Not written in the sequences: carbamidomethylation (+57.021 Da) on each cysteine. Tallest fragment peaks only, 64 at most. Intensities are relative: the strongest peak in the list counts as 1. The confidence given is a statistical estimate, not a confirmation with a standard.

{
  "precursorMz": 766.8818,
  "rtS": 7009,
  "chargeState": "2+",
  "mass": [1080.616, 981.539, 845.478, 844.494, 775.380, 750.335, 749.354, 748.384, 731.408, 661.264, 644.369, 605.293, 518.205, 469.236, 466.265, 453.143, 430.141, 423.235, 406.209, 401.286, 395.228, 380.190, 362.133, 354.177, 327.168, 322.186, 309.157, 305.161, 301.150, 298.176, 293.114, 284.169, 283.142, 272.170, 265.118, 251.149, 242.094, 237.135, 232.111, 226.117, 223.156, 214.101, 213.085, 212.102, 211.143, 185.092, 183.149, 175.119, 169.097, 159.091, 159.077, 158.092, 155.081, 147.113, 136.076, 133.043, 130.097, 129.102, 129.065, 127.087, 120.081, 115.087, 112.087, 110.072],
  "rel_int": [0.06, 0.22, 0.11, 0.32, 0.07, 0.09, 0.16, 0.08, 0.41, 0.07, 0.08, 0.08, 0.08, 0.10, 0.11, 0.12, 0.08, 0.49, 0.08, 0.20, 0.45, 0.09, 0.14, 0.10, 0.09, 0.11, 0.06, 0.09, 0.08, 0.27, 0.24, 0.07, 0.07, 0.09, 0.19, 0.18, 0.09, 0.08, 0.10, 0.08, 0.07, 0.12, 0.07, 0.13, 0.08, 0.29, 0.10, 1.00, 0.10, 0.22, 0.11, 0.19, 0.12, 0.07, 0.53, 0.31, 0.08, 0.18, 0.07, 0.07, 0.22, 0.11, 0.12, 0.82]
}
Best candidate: YECVHLSAGDLLR
How sure: 99%
Modifications: only the fixed ones | Chemical formula: C66H105N19O21S | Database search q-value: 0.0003 | Termini: one end was not made by the enzyme
Explained peaks: 110.07 Imm-H, 112.09 Imm-R-NH3, 129.07 internal AG, 133.04 Imm-C(cam), 136.08 Imm-Y, 158.09 y1-NH3+, 159.08 internal SA, 175.12 y1+, 223.16 internal HL-CO, 237.14 internal VH, 251.15 internal HL, 265.12 a2+, 293.11 b2+, 401.29 y3+, 453.14 b3+, 644.37 y6+, 731.41 y7+, 844.49 y8+, 981.54 y9+, 1080.62 y10+

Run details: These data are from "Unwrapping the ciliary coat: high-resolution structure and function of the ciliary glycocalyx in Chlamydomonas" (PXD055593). Sample source (organism): Chlamydomonas reinhardtii. The sample: strain: M32; genotype: wild type; material: isolated cilia. Digestion of the proteins employed trypsin. Instrument: Q Exactive HF, HCD.